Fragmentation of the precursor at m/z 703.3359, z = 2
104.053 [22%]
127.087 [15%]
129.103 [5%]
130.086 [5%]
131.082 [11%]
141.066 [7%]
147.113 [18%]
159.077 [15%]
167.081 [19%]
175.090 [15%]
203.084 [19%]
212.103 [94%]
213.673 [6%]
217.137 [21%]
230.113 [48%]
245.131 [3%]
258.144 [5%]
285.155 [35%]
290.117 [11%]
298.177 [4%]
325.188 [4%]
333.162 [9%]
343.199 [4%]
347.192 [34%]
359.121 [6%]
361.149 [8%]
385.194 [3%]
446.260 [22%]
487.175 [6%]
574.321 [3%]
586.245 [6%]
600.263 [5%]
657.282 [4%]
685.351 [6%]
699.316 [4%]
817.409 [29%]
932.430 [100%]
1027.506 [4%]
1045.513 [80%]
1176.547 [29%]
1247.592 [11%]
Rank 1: ASAMLDDQQVAEK (99%)
PTMs: none; Calculated mass: 1404.6555 Da; Backbone bonds with an ion: 9 of 12; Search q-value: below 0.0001; Stretches of unproven order: A1-S2, D7-Q8, A11-E12
Assignments: {"104.053": "M immonium", "129.103": "y1-H2O", "130.086": "y1-NH3", "131.082": "a2", "141.066": "b2-H2O", "147.113": "y1", "159.077": "b2", "175.090": "internal-AM-CO", "203.084": "internal-AM", "212.103": "b3-H2O", "217.137": "internal-ML-CO", "230.113": "b3", "245.131": "internal-ML", "258.144": "y2-H2O", "290.117": "internal-SAM", "333.162": "a4", "347.192": "y3", "359.121": "internal-DDQ", "361.149": "b4", "446.260": "y4", "487.175": "internal-DDQQ", "574.321": "y5", "685.351": "y6-NH3", "817.409": "y7", "932.430": "y8", "1027.506": "y9-H2O", "1045.513": "y9", "1176.547": "y10", "1247.592": "y11"}

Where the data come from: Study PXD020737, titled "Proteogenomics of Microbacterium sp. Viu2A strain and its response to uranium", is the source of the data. The sample under study is from Microbacterium sp. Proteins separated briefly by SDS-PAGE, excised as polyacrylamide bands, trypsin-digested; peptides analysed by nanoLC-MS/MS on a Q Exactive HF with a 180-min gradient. Sample details: strain: Viu2A. Protein cleavage by trypsin. Acquisition was done on Q Exactive HF.